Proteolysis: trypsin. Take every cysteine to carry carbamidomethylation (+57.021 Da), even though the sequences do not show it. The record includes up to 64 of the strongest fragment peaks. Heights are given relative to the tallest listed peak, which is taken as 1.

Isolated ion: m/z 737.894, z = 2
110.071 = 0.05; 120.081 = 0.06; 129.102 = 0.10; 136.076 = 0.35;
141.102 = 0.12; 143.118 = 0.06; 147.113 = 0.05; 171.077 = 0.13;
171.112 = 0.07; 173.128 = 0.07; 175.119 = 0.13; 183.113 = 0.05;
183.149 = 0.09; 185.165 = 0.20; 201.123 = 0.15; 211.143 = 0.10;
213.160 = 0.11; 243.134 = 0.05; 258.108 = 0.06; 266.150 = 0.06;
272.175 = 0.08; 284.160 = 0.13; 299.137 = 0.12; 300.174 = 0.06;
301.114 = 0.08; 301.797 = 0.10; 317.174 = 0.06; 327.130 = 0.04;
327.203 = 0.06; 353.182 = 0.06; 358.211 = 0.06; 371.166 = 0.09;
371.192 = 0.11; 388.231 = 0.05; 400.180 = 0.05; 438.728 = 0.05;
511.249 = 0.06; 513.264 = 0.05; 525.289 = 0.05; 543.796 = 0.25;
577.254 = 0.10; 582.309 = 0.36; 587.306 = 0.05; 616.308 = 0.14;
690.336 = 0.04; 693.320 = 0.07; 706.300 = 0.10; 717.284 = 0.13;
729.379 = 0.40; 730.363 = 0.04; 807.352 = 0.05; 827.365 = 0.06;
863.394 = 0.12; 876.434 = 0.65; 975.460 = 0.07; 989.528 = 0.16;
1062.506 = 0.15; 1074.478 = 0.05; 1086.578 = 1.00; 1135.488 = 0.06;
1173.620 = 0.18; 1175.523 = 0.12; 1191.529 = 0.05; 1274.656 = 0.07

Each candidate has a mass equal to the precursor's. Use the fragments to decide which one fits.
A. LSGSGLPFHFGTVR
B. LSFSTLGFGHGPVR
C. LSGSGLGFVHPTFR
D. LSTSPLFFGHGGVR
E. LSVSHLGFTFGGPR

Answer: D

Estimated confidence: 99%
Fragment ions: [(1086.578, "y10"), (729.379, "y7"), (582.309, "y6"), (543.796, "y10(2+)"), (1173.620, "y11"), (989.528, "y9"), (201.123, "b2"), (284.160, "b3-H2O"), (175.119, "y1"), (371.192, "b4-H2O"), (211.143, "int. PL"), (183.149, "int. PL-CO"), (1274.656, "y12"), (173.128, "a2"), (120.081, "imm F"), (358.211, "int. PLF"), (388.231, "y4"), (587.306, "y11(2+)"), (525.289, "y5"), (183.113, "b2-H2O"), (110.071, "imm H"), (438.728, "y8(2+)")]